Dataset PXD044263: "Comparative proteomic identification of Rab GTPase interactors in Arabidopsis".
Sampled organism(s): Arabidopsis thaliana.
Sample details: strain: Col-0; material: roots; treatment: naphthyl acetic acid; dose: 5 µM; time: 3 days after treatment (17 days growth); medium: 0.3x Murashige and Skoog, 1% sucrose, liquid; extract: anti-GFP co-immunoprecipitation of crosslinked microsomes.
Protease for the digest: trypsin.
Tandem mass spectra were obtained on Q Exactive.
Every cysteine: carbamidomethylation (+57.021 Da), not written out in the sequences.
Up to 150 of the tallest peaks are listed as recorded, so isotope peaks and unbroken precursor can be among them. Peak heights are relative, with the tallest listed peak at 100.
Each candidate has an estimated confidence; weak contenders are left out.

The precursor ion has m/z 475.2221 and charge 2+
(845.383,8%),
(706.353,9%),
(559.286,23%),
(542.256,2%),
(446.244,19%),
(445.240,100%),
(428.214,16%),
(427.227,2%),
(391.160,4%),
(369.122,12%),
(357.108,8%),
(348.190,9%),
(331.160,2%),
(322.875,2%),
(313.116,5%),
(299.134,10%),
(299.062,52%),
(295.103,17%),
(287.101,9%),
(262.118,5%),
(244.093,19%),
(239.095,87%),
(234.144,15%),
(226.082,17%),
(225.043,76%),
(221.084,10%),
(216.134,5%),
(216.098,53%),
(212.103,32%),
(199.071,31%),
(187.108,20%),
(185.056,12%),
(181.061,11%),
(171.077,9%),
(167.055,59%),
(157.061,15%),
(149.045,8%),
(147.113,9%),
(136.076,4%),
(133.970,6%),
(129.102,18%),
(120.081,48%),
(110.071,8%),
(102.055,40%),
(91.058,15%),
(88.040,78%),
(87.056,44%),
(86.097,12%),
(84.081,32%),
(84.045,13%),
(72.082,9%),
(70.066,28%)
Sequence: NEFNPNSK 0.99
Monoisotopic mass: 948.4301 Da; Bonds covered: 6 of 7
Ions assigned: imm. P 70.066, imm. E-H2O 84.045, imm. K-NH3 84.081, a1 87.056, imm. E 102.055, imm. F 120.081, y1-H2O 129.102, y1 147.113, a2 216.098, y2-H2O 216.134, b2-H2O 226.082, y2 234.144, b2 244.093, internal-PNS 299.134, y3-NH3 331.160, y3 348.190, b3 391.160, y4-H2O 427.227, y4-NH3 428.214, y4 445.240, y4 13C 446.244, y5-NH3 542.256, y5 559.286, y6 706.353